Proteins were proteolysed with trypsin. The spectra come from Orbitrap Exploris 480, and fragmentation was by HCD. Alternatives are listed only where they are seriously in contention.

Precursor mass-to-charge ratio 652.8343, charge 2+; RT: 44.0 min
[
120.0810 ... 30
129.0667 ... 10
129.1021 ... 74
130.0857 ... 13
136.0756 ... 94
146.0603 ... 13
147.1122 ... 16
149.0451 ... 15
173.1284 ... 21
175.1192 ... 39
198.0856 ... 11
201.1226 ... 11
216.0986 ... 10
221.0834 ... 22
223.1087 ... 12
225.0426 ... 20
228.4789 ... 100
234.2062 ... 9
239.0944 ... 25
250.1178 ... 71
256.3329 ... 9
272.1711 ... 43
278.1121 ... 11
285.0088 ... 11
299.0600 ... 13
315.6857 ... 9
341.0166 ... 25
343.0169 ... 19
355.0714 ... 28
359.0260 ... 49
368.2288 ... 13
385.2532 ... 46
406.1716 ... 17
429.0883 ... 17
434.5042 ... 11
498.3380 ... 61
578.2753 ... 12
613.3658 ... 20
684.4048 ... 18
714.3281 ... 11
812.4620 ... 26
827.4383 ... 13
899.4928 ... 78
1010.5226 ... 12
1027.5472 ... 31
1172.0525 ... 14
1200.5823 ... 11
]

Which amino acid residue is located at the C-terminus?
R, that is, arginine.

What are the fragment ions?
- y1, 175.1192
- y3, 385.2532
- y4, 498.3380
- y5, 613.3658
- y6, 684.4048
- y7, 812.4620
- y8, 899.4928
- y9, 1027.5472
- b2, 278.1121
- b3, 406.1716
- y3-NH3, 368.2288
- y9-NH3, 1010.5226
- a2, 250.1178
- QS-H2O internal, 198.0856
- QS internal, 216.0986
- immonium Y, 136.0756

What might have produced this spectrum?
#1 NYQSQADIPIR 99%

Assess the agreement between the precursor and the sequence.
Theoretical m/z 652.8333; mass error +1.5 ppm.